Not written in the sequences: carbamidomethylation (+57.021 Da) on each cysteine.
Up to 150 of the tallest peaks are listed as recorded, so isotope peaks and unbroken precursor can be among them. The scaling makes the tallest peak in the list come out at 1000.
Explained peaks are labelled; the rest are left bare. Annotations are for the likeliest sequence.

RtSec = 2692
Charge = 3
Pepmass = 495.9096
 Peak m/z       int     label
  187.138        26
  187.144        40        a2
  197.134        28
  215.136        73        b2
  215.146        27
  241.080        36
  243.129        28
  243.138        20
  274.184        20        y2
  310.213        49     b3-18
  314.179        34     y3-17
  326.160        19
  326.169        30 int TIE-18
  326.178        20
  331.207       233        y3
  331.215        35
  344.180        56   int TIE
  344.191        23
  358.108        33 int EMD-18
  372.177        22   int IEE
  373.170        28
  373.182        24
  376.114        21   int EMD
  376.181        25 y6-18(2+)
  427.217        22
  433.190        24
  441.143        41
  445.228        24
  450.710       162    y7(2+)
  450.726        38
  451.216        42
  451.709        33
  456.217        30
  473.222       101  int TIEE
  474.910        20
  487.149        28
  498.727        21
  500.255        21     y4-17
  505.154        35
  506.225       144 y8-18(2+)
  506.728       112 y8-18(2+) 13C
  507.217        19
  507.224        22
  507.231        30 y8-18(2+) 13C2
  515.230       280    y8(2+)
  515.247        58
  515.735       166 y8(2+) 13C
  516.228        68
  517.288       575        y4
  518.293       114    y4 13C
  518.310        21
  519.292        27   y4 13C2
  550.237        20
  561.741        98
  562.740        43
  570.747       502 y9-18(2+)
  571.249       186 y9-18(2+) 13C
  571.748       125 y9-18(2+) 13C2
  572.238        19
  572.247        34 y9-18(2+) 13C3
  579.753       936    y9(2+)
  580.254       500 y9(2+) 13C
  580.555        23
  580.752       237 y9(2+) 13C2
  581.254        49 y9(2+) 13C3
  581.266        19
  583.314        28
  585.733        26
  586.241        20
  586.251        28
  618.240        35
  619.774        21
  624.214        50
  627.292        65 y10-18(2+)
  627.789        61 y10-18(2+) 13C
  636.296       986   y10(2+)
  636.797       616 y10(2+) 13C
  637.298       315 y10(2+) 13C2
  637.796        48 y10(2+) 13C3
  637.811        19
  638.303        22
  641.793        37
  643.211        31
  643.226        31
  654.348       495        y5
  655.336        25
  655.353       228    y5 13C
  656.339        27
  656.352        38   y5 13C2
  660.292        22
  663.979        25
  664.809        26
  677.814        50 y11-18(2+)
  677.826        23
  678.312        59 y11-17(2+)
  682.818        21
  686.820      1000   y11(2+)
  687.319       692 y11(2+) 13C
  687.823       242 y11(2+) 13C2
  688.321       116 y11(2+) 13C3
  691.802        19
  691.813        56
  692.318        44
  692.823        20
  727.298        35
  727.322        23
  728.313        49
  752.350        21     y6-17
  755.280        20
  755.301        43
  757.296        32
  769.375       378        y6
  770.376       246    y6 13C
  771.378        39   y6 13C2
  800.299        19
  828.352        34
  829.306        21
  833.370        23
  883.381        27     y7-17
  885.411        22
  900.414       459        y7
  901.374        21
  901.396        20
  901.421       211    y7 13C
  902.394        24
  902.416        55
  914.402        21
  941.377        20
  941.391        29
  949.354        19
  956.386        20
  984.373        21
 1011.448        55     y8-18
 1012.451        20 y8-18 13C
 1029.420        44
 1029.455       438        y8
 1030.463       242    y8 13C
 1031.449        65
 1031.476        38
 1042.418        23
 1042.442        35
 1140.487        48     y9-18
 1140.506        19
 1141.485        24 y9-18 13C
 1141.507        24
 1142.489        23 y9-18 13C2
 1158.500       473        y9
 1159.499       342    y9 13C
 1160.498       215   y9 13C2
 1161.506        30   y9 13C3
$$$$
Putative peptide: ITIEEMDHWGVR
Certainty: 99%
Elemental formula: C65H100N18O20S; Calculated mass: 1484.7082 Da; Mass error: -0.8 ppm; Share of listed intensity explained: 84%; Bonds covered: 10 of 11; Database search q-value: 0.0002; Source protein: 3-ketoacyl-CoA thiolase (NEF87_001314, A0ABY6HRC0); Measured neutral mass: 1484.707 Da

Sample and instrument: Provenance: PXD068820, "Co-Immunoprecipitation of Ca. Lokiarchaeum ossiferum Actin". The sample was obtained from Candidatus Lokiarchaeum ossiferum. The sample: material: formaldehyde-crosslinked cell lysate; treatment: anti-Lokiactin antibody pull-down; extract: immunoprecipitation, on-bead digest. The protease here was trypsin. Instrument: timsTOF HT.